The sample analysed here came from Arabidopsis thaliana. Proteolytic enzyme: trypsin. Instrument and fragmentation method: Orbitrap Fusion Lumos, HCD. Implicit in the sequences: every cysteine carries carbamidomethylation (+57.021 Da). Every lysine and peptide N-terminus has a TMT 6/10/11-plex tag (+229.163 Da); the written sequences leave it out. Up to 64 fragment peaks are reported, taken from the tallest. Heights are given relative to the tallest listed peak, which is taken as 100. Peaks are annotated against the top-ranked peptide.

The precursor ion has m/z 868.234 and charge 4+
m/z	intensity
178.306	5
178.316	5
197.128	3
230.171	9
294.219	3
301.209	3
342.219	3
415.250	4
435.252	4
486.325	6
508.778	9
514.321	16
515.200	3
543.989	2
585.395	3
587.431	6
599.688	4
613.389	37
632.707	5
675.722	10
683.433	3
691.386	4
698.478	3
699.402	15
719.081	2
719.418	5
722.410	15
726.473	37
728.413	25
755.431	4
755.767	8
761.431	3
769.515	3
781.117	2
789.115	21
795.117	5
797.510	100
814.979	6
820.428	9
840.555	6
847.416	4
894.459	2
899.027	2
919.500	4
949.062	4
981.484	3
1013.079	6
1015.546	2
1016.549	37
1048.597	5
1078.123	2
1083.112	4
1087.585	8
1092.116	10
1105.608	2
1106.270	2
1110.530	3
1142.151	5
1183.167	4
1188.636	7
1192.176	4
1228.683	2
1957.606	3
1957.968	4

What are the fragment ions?
y4 691.386, y5 +E 820.428, y6 +V 919.500, y7 +P 1016.549, y7²⁺ 508.778, y8 +A 1087.585, y9 +T 1188.636, b1 +K 587.431, b1²⁺ 294.219, b8²⁺ 814.979, b10²⁺ +PA 899.027, b10³⁺ 599.688, b11³⁺ +V 632.707, b12²⁺ +E 1013.079, b12³⁺ 675.722, b13²⁺ +A 1048.597, b13³⁺ 699.402, b14²⁺ +S 1092.116, b14³⁺ 728.413, b15³⁺ +V 761.431, b16²⁺ +T 1192.176, b16³⁺ 795.117, b14-H2O²⁺ 1083.112, b16-H2O²⁺ 1183.167, int. PVEK 683.433, cleaved tag 230.171

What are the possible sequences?
KPEAEEEKPAVEASVTAPVEKADE
Estimated probability: 99%

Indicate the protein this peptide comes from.
Cytosolic calcium-binding protein 1 (CCaP1, Q9SXE9), residues 129 to 152 (shared; other genes: 3).